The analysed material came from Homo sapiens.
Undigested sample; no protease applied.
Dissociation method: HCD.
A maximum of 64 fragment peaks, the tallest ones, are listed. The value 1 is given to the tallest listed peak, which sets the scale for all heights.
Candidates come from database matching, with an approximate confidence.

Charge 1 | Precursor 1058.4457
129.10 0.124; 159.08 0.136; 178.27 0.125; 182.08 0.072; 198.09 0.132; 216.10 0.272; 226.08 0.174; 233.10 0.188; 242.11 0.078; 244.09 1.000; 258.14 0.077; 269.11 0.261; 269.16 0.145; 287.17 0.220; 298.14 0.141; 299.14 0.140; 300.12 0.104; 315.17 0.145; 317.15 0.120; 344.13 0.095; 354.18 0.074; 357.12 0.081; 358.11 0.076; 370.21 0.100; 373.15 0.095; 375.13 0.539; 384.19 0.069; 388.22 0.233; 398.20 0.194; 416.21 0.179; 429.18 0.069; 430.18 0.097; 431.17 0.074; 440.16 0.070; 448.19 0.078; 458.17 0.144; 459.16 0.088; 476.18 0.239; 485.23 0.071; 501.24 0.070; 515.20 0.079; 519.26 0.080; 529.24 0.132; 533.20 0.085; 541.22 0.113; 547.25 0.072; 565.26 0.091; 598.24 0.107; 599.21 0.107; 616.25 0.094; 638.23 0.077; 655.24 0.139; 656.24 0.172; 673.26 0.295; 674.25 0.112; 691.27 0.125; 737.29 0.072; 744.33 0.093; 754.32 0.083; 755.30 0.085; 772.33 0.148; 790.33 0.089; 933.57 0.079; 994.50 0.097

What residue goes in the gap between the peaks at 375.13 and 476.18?
Between the peaks lies a gap of 101.05, matching threonine (T), for which the residue mass is 101.05.

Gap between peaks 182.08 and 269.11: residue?
Measured gap 87.03 versus residue mass 87.03: a match to serine (S).

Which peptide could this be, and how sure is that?
NEMTGTGVSY
Confidence in the match: confident
Alternative assignments: none found

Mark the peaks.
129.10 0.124 ?; 159.08 0.136 ?; 178.27 0.125 ?; 182.08 0.072 y1; 198.09 0.132 ?; 216.10 0.272 a2; 226.08 0.174 ?; 233.10 0.188 ?; 242.11 0.078 ?; 244.09 1.000 b2; 258.14 0.077 int TGV; 269.11 0.261 y2; 269.16 0.145 ?; 287.17 0.220 ?; 298.14 0.141 ?; 299.14 0.140 ?; 300.12 0.104 ?; 315.17 0.145 int GTGV; 317.15 0.120 int TGTG; 344.13 0.095 ?; 354.18 0.074 ?; 357.12 0.081 ?; 358.11 0.076 ?; 370.21 0.100 ?; 373.15 0.095 ?; 375.13 0.539 b3; 384.19 0.069 ?; 388.22 0.233 ?; 398.20 0.194 ?; 416.21 0.179 ?; 429.18 0.069 ?; 430.18 0.097 ?; 431.17 0.074 ?; 440.16 0.070 ?; 448.19 0.078 a4; 458.17 0.144 ?; 459.16 0.088 ?; 476.18 0.239 b4; 485.23 0.071 ?; 501.24 0.070 ?; 515.20 0.079 b5-H2O; 519.26 0.080 ?; 529.24 0.132 ?; 533.20 0.085 b5; 541.22 0.113 ?; 547.25 0.072 ?; 565.26 0.091 y6-H2O; 598.24 0.107 ?; 599.21 0.107 ?; 616.25 0.094 ?; 638.23 0.077 ?; 655.24 0.139 ?; 656.24 0.172 ?; 673.26 0.295 b7-H2O; 674.25 0.112 b7-NH3; 691.27 0.125 b7; 737.29 0.072 ?; 744.33 0.093 ?; 754.32 0.083 ?; 755.30 0.085 ?; 772.33 0.148 b8-H2O; 790.33 0.089 b8; 933.57 0.079 ?; 994.50 0.097 ?

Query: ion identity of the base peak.
m/z 244.09: b2, the first 2 residues (NE), charge 1+.

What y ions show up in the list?
y1 and y2.